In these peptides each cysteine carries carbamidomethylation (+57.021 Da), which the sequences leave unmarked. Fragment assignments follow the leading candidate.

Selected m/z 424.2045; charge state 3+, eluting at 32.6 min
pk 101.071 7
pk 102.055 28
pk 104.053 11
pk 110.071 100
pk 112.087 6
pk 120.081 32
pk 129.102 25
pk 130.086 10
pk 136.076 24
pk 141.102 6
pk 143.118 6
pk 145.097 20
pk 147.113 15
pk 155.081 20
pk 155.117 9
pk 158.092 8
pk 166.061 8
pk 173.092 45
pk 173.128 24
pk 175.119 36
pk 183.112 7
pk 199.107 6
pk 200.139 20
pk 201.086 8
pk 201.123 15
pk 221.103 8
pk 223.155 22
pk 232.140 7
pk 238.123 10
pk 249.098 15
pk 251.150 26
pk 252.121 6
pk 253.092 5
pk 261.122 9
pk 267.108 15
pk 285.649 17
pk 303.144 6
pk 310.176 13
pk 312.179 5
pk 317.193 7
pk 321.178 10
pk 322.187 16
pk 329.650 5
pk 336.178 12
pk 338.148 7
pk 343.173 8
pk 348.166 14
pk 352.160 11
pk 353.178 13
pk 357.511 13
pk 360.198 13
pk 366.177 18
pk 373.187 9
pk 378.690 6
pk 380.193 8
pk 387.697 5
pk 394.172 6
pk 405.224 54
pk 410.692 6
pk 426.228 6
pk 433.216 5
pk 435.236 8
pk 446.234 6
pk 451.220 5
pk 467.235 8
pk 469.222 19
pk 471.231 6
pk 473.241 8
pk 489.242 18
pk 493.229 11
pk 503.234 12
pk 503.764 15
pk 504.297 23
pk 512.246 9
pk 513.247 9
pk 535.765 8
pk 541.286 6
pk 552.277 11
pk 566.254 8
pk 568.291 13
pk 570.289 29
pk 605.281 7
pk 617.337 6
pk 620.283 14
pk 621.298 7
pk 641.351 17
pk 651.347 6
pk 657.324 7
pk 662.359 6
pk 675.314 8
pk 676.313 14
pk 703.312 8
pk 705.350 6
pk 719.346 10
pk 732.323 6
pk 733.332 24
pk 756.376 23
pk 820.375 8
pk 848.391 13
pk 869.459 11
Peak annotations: E immonium 102.055; M immonium 104.053; H immonium 110.071; R-NH3 immonium 112.087; F immonium 120.081; y1-NH3 158.092; a2 173.092; y1 175.119; b2 201.086; y5-CH4SO²⁺ 321.178; y2 322.187; b3 338.148; b6²⁺ 352.160; y5²⁺ 353.178; y8³⁺ 357.511; int HLD 366.177; y6-CH4SO²⁺ 378.690; int EHL 380.193; y3-CH4SO 405.224; y6²⁺ 410.692; b4-H2O 433.216; y7-CH4SO²⁺ 435.236; y7²⁺ 467.235; y3 469.222; int HLDH 503.234; y8-CH4SO²⁺ 503.764; y8²⁺ 535.765; b5 566.254; y4 568.291; y5-CH4SO 641.351; b6 703.312; y5 705.350; y6-CH4SO 756.376; y6 820.375; y7-CH4SO 869.459
Leading candidate: AEHLDHVM[Oxidation]FR
Assignment confidence: 99%
PTMs: oxidation on M8 | Molecular formula: C55H83N17O16S | Mass error: -0.6 ppm | Bonds covered: 8 of 9 | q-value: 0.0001 | Neutral mass: 1269.592 Da
Likely also present: TAIHEVMEQGR [z=3] - y2 232.140; y3 360.198; y4 489.242; b5 552.277; y5 620.283; b6 651.347; y6 719.346; y7 848.391

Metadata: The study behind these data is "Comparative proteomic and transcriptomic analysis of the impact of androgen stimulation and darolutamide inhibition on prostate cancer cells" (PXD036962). The sample under study is from Homo sapiens. Recorded for this sample: strain: VCaP; material: prostate cancer cell line. The protein sample was treated with trypsin for digestion. Mass spectrometer Q Exactive Plus, fragmentation HCD.